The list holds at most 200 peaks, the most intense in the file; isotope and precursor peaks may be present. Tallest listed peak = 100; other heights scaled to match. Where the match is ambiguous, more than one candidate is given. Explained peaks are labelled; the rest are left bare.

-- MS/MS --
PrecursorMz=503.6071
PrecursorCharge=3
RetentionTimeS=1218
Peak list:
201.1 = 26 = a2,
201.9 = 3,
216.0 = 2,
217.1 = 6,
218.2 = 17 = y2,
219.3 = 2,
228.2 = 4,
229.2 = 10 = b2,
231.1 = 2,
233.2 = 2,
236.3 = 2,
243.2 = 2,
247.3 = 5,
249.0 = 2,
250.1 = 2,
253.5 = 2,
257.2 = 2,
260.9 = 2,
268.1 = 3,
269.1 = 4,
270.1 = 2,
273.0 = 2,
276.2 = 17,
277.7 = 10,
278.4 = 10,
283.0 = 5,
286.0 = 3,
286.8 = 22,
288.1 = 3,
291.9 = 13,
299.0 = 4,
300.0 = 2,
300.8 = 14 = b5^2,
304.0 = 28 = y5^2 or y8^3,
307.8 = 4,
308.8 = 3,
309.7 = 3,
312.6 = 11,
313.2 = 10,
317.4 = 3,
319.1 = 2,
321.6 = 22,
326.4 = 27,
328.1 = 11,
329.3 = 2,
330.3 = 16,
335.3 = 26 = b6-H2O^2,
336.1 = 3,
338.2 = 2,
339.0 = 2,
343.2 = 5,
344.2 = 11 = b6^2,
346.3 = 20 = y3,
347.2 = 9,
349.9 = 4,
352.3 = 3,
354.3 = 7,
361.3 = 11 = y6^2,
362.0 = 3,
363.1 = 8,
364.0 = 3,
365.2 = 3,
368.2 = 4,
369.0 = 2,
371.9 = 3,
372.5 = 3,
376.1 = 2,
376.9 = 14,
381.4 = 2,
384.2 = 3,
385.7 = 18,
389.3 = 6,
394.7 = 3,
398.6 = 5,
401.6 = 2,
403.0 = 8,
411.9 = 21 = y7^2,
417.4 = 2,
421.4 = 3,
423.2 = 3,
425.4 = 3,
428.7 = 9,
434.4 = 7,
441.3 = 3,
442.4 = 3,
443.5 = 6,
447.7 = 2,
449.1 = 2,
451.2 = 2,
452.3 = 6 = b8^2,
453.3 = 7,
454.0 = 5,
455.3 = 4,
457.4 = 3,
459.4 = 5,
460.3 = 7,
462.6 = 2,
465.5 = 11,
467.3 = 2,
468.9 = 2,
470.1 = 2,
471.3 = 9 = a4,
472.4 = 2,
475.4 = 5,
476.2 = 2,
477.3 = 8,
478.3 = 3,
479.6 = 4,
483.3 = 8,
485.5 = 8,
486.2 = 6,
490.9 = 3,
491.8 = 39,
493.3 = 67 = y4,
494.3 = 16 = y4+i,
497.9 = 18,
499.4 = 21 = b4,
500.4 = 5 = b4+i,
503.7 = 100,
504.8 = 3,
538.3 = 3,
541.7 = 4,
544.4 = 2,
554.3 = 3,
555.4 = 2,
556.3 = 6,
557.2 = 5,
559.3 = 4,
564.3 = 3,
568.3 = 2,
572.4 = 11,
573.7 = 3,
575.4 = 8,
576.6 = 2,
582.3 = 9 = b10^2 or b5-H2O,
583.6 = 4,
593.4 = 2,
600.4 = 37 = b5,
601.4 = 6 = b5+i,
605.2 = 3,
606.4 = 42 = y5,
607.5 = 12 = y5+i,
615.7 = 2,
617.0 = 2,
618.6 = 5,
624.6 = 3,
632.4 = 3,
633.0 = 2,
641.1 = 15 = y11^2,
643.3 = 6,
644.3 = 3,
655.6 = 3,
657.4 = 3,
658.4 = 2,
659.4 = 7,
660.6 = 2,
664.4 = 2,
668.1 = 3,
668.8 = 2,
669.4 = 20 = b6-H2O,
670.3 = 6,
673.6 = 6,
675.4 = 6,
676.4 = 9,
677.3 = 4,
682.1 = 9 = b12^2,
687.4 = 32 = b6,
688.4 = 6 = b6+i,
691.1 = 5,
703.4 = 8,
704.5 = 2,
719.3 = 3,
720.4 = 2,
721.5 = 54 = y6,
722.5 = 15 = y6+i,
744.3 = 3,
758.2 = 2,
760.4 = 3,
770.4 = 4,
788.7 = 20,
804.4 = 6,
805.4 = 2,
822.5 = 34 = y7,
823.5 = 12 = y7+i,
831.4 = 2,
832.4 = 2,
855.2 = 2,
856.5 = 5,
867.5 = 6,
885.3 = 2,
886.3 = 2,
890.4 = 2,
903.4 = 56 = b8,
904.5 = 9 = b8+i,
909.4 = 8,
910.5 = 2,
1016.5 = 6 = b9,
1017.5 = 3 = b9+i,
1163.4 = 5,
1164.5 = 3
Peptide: DLRNTSTDLFKAK [99%]
Chemical formula: C65H109N19O22 | Monoisotopic mass: 1507.7995 Da | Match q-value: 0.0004 | Species: Caenorhabditis elegans | Observed mass: 1507.799 Da | Order not shown by the fragments: D1-L2, R3-N4

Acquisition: This one is from Caenorhabditis elegans. Enzymatic digestion was performed using trypsin. The spectra come from Orbitrap Fusion Lumos, and fragmentation was by HCD. Fragments were measured at unit resolution, so match them within 0.5 m/z.